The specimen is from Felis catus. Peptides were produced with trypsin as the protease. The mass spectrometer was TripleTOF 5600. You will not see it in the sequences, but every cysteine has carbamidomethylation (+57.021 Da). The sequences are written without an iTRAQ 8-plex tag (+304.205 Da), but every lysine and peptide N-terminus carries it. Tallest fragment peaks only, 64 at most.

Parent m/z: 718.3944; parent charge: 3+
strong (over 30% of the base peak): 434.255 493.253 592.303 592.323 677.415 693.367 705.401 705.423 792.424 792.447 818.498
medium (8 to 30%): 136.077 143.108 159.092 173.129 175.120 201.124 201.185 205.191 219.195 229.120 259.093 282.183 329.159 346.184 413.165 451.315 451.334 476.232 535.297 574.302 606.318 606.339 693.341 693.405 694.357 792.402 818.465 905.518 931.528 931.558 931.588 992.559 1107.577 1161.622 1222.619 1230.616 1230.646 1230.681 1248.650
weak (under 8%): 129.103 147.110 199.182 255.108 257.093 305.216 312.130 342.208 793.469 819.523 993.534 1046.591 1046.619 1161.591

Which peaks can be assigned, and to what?
175.120 (y1), 346.184 (y3), 493.253 (y4), 606.339 (y5), 693.367 (y6), 792.447 (y7), 905.518 (y8), 992.559 (y9), 1107.577 (y10), 1222.619 (y11), 434.255 (b1), 535.297 (b2), 592.323 (b3), 705.401 (b4), 818.498 (b5), 931.588 (b6), 1046.591 (b7), 1161.622 (b8), 1248.650 (b9), 329.159 (y3-NH3), 476.232 (y4-NH3), 1230.646 (b9-H2O), 677.415 (a4), 173.129 (int SL-CO), 201.124 (int SL), 229.120 (int LD)

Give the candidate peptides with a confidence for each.
ETGLLLDDSLVSLFGNR
Match confidence: very high, 99%

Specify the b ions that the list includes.
b1, b2, b3, b4, b5, b6, b7, b8 and b9.